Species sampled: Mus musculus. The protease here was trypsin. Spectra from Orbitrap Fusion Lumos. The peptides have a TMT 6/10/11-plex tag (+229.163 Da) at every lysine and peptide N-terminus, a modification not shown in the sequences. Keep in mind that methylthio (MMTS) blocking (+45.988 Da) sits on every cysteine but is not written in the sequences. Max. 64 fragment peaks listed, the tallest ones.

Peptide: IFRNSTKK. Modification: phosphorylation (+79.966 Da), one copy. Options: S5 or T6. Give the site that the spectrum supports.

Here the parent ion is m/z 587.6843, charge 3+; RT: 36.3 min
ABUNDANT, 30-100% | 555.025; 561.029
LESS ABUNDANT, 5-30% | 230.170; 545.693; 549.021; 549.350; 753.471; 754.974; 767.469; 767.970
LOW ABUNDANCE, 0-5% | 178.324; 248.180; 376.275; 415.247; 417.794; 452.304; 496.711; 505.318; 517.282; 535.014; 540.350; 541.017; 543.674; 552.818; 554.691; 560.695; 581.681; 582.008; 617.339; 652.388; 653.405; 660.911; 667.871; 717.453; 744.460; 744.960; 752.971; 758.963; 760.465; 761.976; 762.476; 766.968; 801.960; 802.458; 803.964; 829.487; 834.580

When tested against y3^2 at 417.794 and y3 at 834.580, the placement at S5 holds and the placement at T6 does not. Site assignment: S5 (IFRNS[Phospho]TKK).

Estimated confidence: 99%
Annotation: 230.17 (cleaved tag) | 376.28 (y1) | 415.25 (b5-H3PO4^2) | 417.79 (y3^2) | 452.30 (y4-H3PO4^2) | 555.03 (prec-H3PO4^3) | 581.68 (prec-H2O^3) | 582.01 (prec-NH3^3) | 660.91 (y7-H3PO4^2) | 760.47 (b4) | 829.49 (b5-H3PO4) | 834.58 (y3)